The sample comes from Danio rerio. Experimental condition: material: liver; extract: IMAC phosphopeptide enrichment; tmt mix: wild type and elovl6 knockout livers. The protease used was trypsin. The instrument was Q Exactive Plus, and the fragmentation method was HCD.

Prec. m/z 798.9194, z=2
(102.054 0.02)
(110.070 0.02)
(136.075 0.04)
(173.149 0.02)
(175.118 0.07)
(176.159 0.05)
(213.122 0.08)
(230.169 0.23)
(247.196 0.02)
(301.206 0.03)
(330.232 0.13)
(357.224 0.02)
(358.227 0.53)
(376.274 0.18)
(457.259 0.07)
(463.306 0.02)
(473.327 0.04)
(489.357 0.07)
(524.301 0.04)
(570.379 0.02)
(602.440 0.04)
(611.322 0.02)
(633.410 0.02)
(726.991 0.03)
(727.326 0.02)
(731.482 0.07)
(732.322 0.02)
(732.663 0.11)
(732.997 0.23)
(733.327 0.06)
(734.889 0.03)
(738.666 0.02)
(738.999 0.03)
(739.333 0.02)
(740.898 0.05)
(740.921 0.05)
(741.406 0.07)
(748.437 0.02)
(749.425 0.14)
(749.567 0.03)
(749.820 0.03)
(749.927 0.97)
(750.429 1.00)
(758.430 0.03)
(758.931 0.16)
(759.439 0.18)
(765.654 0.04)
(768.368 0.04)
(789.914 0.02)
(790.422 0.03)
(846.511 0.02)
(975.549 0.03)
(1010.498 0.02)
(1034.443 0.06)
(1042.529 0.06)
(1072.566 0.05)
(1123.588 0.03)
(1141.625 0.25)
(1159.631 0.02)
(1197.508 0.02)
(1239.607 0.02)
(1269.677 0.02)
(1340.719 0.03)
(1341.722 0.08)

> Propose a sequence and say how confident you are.
[+229.1629]-QPS[+79.9663]EDEIIK[+229.1629], very high, 99%

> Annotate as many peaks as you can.
750.429	precursor-H3PO4++ iso1
749.927	precursor-H3PO4++
358.227	b1
1141.625	y8-H3PO4
230.169	whole tag
376.274	y1
330.232	a1
731.482	y4
489.357	y2
524.301	b3-H3PO4
602.440	y3
768.368	b5-H3PO4
1123.588	b8-H3PO4
790.422	precursor-H2O++ iso1
975.549	y6
102.054	immonium E
846.511	y5
1010.498	b7-H3PO4
789.914	precursor-H2O++
1239.607	y8

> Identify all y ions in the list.
y1, y2, y3, y4, y5, y6 and y8.

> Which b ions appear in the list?
b1.

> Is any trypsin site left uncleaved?
Missed cleavages: none.

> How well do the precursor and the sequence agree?
Calculation gives m/z 798.9180, hence an error of +1.8 ppm.